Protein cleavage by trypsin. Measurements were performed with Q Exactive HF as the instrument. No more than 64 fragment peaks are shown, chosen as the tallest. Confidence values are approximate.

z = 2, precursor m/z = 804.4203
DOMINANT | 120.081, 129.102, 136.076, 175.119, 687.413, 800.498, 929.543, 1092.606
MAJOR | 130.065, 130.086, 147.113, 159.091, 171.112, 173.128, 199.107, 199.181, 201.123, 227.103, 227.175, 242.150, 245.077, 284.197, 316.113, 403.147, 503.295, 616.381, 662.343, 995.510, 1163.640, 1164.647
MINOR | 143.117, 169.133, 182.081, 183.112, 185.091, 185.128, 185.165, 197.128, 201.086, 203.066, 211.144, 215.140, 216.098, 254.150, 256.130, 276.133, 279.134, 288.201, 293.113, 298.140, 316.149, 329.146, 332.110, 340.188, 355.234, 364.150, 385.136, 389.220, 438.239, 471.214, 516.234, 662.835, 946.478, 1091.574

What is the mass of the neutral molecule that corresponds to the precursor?
By the relation M = (m/z − 1.00728) × 2, M is 1606.826 Da.

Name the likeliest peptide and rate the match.
  LSDEAYEIALSQIR (99%)

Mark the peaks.
136.076: Imm-Y, 687.413: y6+, 929.543: y8+, 1092.606: y9+, 800.498: y7+, 175.119: y1+, 503.295: y4+, 616.381: y5+, 316.113: int(DEA), 1164.647: y10+ 13C, 403.147: int(SDEA), 245.077: int(DE), 173.128: a2+, 242.150: int(QI), 1163.640: y10+, 201.123: b2+, 332.110: int(SDE), 298.140: b3-H2O+, 203.066: int(SD), 316.149: b3+, 201.086: int(EA), 364.150: int(EAY), 293.113: int(YE), 185.128: int(IA), 216.098: int(SQ), 183.112: b2-H2O+, 516.234: b5+, 288.201: y2+

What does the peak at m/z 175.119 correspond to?
The peak at m/z 175.119 is assigned to y1+, which represents the last residue (R), charge 1+.

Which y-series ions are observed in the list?
y1, y2, y4, y5, y6, y7, y8, y9 and y10.

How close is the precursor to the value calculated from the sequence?
Calculation gives m/z 804.4174, hence an error of +3.6 ppm.

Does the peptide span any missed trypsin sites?
Zero.